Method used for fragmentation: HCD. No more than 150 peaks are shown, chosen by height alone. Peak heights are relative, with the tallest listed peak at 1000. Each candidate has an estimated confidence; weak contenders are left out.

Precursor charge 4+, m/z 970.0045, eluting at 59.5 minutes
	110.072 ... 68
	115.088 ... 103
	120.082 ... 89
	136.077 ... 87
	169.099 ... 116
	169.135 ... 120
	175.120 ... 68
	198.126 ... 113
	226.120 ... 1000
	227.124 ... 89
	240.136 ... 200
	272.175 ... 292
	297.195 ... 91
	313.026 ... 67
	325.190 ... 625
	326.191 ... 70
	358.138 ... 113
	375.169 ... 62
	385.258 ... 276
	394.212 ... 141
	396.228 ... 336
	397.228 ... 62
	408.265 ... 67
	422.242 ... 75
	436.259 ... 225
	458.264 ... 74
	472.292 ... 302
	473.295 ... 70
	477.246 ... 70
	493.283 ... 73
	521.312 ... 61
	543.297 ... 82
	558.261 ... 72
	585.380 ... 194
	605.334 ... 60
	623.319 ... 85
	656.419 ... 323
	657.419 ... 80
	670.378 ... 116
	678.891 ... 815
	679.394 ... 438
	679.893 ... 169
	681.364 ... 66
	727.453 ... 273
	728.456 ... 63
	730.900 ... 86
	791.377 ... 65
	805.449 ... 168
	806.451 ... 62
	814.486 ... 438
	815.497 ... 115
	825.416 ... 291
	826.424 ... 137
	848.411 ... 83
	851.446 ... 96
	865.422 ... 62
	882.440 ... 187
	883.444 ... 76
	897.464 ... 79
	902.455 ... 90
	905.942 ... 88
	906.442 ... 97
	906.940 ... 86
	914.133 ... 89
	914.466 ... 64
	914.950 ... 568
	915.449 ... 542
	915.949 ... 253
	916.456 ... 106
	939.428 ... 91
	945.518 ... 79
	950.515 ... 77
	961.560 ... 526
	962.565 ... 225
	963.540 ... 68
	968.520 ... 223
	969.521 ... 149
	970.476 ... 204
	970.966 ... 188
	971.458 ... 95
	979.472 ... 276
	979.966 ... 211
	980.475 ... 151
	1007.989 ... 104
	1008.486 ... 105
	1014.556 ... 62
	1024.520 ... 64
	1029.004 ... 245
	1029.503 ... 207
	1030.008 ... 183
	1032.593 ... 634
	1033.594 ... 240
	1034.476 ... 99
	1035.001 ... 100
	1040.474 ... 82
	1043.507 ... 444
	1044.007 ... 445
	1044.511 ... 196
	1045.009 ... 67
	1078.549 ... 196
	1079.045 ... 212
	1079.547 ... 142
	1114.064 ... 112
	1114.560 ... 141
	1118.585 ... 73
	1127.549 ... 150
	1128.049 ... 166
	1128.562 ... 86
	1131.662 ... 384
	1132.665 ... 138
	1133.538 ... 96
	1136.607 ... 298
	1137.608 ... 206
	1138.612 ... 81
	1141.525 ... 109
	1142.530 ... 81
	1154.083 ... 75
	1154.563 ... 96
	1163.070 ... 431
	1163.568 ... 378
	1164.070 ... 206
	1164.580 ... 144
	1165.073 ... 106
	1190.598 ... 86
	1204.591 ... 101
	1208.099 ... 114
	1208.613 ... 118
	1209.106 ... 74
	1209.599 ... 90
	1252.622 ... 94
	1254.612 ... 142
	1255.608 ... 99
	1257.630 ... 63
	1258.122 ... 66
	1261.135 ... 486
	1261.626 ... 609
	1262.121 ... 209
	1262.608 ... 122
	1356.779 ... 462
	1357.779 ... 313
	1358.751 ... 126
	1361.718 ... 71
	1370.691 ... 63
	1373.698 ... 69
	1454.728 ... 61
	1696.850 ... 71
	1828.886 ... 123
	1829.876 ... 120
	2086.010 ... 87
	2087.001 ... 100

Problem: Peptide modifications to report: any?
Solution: None to report.

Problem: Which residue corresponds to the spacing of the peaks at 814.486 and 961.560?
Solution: That is a gap of 147.074, so it matches phenylalanine (F) (residue mass 147.068).

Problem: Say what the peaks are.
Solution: 175.12 [y1 +R], 272.18 [y2 +P], 385.26 [y3 +L], 472.29 [y4 +S], 585.38 [y5 +L], 656.42 [y6 +A], 727.45 [y7 +A], 814.49 [y8 +S], 961.56 [y9 +F], 1032.59 [y10 +A], 1131.66 [y11 +V], 1356.78 [y13 +PQ], 678.89 [y13 2+], 558.26 [b5], 825.42 [b8 +GPI], 882.44 [b9 +G], 865.42 [b18 2+], 1828.89 [b19 +V], 914.95 [b19 2+], 979.47 [b20 2+ +E], 1007.99 [b21 2+ +G], 2086.01 [b22 +A], 1043.51 [b22 2+], 1127.55 [b24 2+ +PA], 1163.07 [b25 2+ +A], 1261.14 [b27 2+ +PV], 1373.70 [b29 2+ +PQ], 670.38 [y13-NH3 2+], 226.12 [b2-H2O], 905.94 [b19-H2O 2+], 1035.00 [b22-NH3 2+], 1154.56 [b25-NH3 2+], 1252.62 [b27-NH3 2+], 169.10 [internal AP], 240.14 [internal APA], 325.19 [internal VPQ], 396.23 [internal PQVA], 422.24 [internal PVPQ], 436.26 [internal PAAPV], 521.31 [internal PVPQV], 543.30 [internal PQVAF], 120.08 [immonium F], 227.12 [b2-H2O isotope], 326.19 [internal VPQ isotope], 397.23 [internal PQVA isotope], 473.30 [y4 isotope], 657.42 [y6 isotope], 679.39 [y13 2+ isotope], 679.89 [y13 2+ 2nd isotope], 728.46 [y7 isotope], 815.50 [y8 isotope], 826.42 [b8 isotope], 883.44 [b9 isotope], 906.44 [b19-H2O 2+ isotope], 906.94 [b19-H2O 2+ 2nd isotope], 915.45 [b19 2+ isotope], 915.95 [b19 2+ 2nd isotope], 916.46 [b19 2+ 3rd isotope], 962.57 [y9 isotope], 979.97 [b20 2+ isotope], 980.48 [b20 2+ 2nd isotope], 1008.49 [b21 2+ isotope], 1033.59 [y10 isotope], 1044.01 [b22 2+ isotope], 1044.51 [b22 2+ 2nd isotope], 1045.01 [b22 2+ 3rd isotope], 1128.05 [b24 2+ isotope], 1132.67 [y11 isotope], 1163.57 [b25 2+ isotope], 1164.07 [b25 2+ 2nd isotope], 1164.58 [b25 2+ 3rd isotope], 1261.63 [b27 2+ isotope], 1262.12 [b27 2+ 2nd isotope], 1357.78 [y13 isotope], 1829.88 [b19 isotope], 2087.00 [b22 isotope]

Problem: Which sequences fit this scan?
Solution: KDGQEGPIGPPGPQGEQGVEGAPAAPVPQVAFSAALSLPR
Probability correct: 0.90

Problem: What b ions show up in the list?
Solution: b5, b8, b9, b18, b19, b20, b21, b22, b24, b25, b27 and b29.

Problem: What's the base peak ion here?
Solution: At m/z 226.120: b2-H2O, corresponding to the first 2 residues (KD), charge 1+ after loss of water.